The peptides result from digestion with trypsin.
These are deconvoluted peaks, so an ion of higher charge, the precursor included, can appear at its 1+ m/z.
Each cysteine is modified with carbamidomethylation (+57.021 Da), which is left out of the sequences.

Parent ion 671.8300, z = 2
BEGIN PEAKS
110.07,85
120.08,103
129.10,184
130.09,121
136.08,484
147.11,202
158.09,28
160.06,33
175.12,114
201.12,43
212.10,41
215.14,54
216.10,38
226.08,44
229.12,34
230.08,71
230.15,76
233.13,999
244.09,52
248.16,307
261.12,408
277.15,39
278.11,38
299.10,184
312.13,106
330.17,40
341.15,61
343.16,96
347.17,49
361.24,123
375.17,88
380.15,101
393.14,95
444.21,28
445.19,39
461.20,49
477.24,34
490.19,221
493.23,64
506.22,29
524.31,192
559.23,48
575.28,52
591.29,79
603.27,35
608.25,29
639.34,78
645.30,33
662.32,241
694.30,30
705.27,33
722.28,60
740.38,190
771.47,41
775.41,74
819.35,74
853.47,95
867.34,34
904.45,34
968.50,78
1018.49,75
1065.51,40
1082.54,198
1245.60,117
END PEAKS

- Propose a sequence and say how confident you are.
  PYNDITDYLTK, 99%

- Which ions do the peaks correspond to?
  y1-H2O 129.10
y1-NH3 130.09
immonium Y 136.08
y1 147.11
DI-CO internal 201.12
IT internal 215.14
DI internal 229.12
ND internal 230.08
y2-H2O 230.15
a2 233.13
y2 248.16
b2 261.12
YL internal 277.15
YN internal 278.11
DIT internal 330.17
NDI internal 343.16
y3 361.24
b3 375.17
TDY internal 380.15
YND internal 393.14
NDIT internal 444.21
DITD internal 445.19
b4 490.19
ITDY internal 493.23
YNDI internal 506.22
y4 524.31
a5 575.28
b5 603.27
y5 639.34
y6 740.38
b7 819.35
y7 853.47
y8 968.50
y9-NH3 1065.51
y9 1082.54
y10 1245.60

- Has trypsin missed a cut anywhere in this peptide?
  No, none.

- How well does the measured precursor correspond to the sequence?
  Theory gives m/z 671.8299; the error is then +0.1 ppm.

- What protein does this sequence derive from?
  RNA exonuclease 5 (LOC118272665, A0A9R0EN51, Spodoptera frugiperda), residues 297 to 307; it is shared, with other genes numbering 1.

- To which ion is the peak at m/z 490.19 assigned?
  That peak, m/z 490.19, is b4: the first 4 residues (PYND), charge 1+.